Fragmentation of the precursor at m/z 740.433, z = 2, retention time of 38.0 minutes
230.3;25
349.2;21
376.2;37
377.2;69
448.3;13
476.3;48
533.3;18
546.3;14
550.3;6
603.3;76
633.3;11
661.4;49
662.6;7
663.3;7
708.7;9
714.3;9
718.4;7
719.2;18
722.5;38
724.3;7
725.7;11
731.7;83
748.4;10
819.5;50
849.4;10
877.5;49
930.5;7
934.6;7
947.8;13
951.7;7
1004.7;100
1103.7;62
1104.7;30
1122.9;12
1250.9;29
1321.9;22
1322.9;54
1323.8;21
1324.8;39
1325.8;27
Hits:
  (+229.16)-FVGQSEGK(+42.01)K(+229.16) 99%
Theoretical neutral mass: 1478.8499 Da | Cleavages seen: 8 of 8 | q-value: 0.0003 | Source protein: SAFB-like transcription modulator (SLTM, Q9NWH9) | Position in protein: 796-804 | Stretches of unproven order: none
Fragment matches:
349.2,a1
376.2,y1
377.2,b1
448.3,a2
476.3,b2
533.3,b3
546.3,y2
603.3,y3
633.3,a4
661.4,b4
662.6,b4 M+1
731.7,parent-H2O++
748.4,b5
819.5,y5
877.5,b6
930.5,y6-NH3
934.6,b7
947.8,y6
1004.7,y7
1103.7,y8
1104.7,y8 M+1

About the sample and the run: The specimen is from Homo sapiens. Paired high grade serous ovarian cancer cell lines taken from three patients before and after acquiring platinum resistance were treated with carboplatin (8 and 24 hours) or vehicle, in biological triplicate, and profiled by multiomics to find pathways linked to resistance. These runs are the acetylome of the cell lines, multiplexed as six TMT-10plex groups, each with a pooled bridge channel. Sample details: material: cells; health: high grade serous ovarian cancer; extract: acetyl-lysine peptide enrichment (acetylome); multiplexed conditions: cell line pairs (platinum-sensitive and resistant), carboplatin 8 h, 24 h or vehicle, plus bridge channel. Digest: trypsin. Mass spectrometer: Orbitrap Fusion. Fragmentation method: CID. Fragment m/z values are accurate only to about 0.5.